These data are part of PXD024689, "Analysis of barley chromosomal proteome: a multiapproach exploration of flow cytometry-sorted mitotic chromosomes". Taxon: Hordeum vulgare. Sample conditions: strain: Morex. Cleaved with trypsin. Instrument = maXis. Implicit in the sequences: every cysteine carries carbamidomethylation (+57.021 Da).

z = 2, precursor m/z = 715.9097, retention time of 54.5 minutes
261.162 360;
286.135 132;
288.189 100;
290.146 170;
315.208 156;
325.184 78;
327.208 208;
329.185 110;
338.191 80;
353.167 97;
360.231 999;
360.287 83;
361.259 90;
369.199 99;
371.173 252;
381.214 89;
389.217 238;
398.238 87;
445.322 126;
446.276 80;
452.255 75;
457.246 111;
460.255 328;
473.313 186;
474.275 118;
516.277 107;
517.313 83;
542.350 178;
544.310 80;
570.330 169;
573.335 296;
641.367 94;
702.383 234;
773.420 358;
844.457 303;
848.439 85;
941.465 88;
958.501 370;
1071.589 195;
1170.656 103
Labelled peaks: 290.146 [y2], 389.217 [y3], 460.255 [y4], 573.335 [y5], 702.383 [y6], 773.420 [y7], 844.457 [y8], 958.501 [y9], 1071.589 [y10], 1170.656 [y11], 261.162 [b2], 360.231 [b3], 473.313 [b4], 570.330 [b5-NH3], 641.367 [b6-NH3], 445.322 [a4]
Peptide call: FLVLNAAELAVDR
Est. probability: 99%
Modifications: none
Chemical formula: C65H107N17O19
Calculated mass: 1429.7929 Da
Share of listed intensity explained: 63%
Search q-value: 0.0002